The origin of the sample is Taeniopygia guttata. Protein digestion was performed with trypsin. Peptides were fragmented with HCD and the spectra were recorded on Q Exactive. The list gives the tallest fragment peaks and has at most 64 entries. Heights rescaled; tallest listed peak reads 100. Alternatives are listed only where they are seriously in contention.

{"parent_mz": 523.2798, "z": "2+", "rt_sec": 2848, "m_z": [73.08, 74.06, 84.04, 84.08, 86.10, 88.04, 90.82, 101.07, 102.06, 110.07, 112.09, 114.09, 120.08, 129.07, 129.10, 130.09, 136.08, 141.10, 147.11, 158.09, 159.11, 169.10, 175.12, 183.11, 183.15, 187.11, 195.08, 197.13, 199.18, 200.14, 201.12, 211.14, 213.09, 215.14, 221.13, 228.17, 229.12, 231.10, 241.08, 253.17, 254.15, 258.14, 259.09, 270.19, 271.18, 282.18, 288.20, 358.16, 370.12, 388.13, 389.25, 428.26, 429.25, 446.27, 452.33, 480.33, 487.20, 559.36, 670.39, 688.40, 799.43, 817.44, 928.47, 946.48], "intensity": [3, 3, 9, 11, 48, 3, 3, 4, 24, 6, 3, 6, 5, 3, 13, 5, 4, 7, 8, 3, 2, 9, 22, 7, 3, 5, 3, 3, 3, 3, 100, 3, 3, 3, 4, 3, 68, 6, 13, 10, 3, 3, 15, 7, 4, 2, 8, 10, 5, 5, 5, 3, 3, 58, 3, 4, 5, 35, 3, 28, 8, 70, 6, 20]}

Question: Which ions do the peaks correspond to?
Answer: 74.06 imm(T); 84.04 imm(E-H2O); 86.10 imm(L/I); 102.06 imm(E); 112.09 imm(R-NH3); 158.09 y1-NH3; 175.12 y1; 197.13 internal-TL-H2O; 201.12 a2; 215.14 internal-TL; 229.12 b2; 231.10 internal-EE-CO; 241.08 internal-EE-H2O; 259.09 internal-EE; 270.19 y2-H2O; 271.18 y2-NH3; 288.20 y2; 358.16 b3; 370.12 internal-EEE-H2O; 388.13 internal-EEE; 389.25 y3; 428.26 y4-H2O; 429.25 y4-NH3; 446.27 y4; 487.20 b4; 559.36 y5; 670.39 y6-H2O; 688.40 y6; 799.43 y7-H2O; 817.44 y7; 928.47 y8-H2O; 946.48 y8

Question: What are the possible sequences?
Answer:
1. VEEEIGTLR (confidence 99%)

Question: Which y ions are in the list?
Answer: y1, y2, y3, y4, y5, y6, y7 and y8.

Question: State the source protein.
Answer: TPD52 like 2 (TPD52L2, A0A674GJN1), residues 73 to 81.

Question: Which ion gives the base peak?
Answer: Assignment for m/z 201.12: a2, i.e. the first 2 residues (VE), charge 1+, minus CO.

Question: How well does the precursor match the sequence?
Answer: The calculated value is m/z 523.2798, and the resulting error is -0.1 ppm.